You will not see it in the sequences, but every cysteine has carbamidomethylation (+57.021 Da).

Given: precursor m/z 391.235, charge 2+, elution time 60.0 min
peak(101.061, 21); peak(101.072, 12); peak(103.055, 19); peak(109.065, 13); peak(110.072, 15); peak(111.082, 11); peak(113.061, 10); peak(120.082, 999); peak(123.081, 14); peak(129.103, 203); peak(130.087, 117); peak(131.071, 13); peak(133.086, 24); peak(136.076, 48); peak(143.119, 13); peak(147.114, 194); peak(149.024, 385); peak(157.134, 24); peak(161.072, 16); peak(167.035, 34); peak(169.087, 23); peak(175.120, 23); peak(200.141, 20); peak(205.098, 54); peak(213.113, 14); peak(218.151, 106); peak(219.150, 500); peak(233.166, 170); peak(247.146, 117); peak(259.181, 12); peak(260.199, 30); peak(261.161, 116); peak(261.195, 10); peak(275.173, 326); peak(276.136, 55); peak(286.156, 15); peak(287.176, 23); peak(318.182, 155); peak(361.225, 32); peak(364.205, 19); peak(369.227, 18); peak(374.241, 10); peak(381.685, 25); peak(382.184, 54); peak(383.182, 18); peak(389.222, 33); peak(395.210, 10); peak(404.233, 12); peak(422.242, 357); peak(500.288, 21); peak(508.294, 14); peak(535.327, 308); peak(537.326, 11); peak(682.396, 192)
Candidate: VFLFGAK (prob. 99%)
Mods: none
Calculated monoisotopic mass: 780.4534 Da
Bond coverage: 6 of 6
Neutral mass: 780.455 Da
Ions assigned:
m/z 147.114: y1 +K
m/z 218.151: y2 +A
m/z 275.173: y3 +G
m/z 422.242: y4 +F
m/z 535.327: y5 +L
m/z 682.396: y6 +F
m/z 247.146: b2 +VF
m/z 129.103: y1-18
m/z 130.087: y1-17
m/z 200.141: y2-18
m/z 404.233: y4-18
m/z 219.150: a2
m/z 205.098: internal FG
m/z 233.166: internal FL-28
m/z 261.161: internal FL
m/z 276.136: internal FGA
m/z 318.182: internal LFG
m/z 389.222: internal LFGA
m/z 120.082: imm(F)

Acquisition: Digest: trypsin. Spectra were recorded on Q Exactive HF using HCD fragmentation.